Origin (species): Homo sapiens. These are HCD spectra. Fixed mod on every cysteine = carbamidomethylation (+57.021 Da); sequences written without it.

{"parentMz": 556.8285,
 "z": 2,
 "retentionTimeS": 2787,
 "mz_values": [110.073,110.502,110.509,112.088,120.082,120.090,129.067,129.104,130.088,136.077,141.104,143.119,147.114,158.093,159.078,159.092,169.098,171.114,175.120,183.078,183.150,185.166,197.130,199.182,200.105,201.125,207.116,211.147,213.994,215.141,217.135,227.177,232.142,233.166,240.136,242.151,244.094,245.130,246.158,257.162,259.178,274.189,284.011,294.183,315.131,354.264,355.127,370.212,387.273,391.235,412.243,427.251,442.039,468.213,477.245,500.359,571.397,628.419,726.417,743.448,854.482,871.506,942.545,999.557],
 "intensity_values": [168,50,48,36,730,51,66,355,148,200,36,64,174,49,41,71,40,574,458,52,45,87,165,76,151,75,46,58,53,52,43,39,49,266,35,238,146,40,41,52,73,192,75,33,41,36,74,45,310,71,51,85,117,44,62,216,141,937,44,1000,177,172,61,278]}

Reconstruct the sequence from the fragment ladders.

For precursor m/z 556.8285 and charge 2+: neutral mass 1111.642 Da.

y series from the C-terminal end, starting value H2O + H+ (19.018):
y1 175.120: +156.102 = R
y2 274.189: +99.069 = V
y3 387.273: +113.084 = L/I
y4 500.359: +113.086 = L/I
y5 571.397: +71.038 = A
y6 628.419: +57.022 = G
y7 743.448: +115.029 = D
y8 871.506: +128.058 = Q
y9 942.545: +71.039 = A
y10 999.557: +57.012 = G
MH+ exceeds the last y ion by 113.09, corresponding to L/I

b ladder as read from the N-terminus, with a proton (1.007) as the base:
b2 171.114: +170.107 = maybe A + V, or G + L/I; order not shown
b3 242.151: +71.037 = A
b4 370.212: +128.061 = Q

The assignment is LGAQDGALLVR, and calculation gives its mass as 1111.635 Da. The mass differences alone cannot distinguish L from I.

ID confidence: near certain, 99%
Fragment annotation:
imm. R-NH3	112.088
GA internal	129.067
a(2)	143.119
y(1)-NH3	158.093
b(2)	171.114
y(1)	175.120
LL-CO internal	199.182
AQ internal	200.105
LL internal	227.177
b(3)	242.151
QD internal	244.094
y(2)-NH3	257.162
y(2)	274.189
AQD internal	315.131
b(4)	370.212
y(3)	387.273
y(8)-H2O++	427.251
b(5)-NH3	468.213
y(4)	500.359
y(5)	571.397
y(6)	628.419
y(7)-NH3	726.417
y(7)	743.448
y(8)-NH3	854.482
y(8)	871.506
y(9)	942.545
y(10)	999.557